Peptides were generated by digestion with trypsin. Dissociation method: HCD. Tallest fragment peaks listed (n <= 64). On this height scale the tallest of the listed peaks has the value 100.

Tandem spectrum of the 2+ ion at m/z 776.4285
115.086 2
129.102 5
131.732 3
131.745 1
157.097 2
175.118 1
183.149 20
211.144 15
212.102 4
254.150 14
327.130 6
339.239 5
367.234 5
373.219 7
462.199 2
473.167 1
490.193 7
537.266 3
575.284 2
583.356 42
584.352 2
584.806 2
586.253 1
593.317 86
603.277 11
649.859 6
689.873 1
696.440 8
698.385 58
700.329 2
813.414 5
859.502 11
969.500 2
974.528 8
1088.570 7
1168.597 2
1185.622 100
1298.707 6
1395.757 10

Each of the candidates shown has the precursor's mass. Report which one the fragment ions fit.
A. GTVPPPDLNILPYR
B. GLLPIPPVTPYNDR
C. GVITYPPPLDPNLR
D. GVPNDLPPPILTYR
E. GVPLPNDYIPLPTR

E
Match counts for b and y ions: 1 for A, 1 for B, 4 for C, 8 for D and 17 for E.

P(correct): 99%
Peak assignments:
ion	m/z
a2	129.102
b2	157.097
y1	175.118
internal-PL-CO	183.149
internal-PL	211.144
internal-PN	212.102
b3	254.150
internal-PND	327.130
a4	339.239
b4	367.234
y3	373.219
internal-PNDY	490.193
internal-PLPND	537.266
y5	583.356
y10-NH3^2	584.806
y10^2	593.317
internal-PNDYI	603.277
y11^2	649.859
y12-NH3^2	689.873
y6	696.440
y12^2	698.385
internal-PLPNDY	700.329
y7	859.502
b9	969.500
y8	974.528
y9	1088.570
y10-NH3	1168.597
y10	1185.622
y11	1298.707
y12	1395.757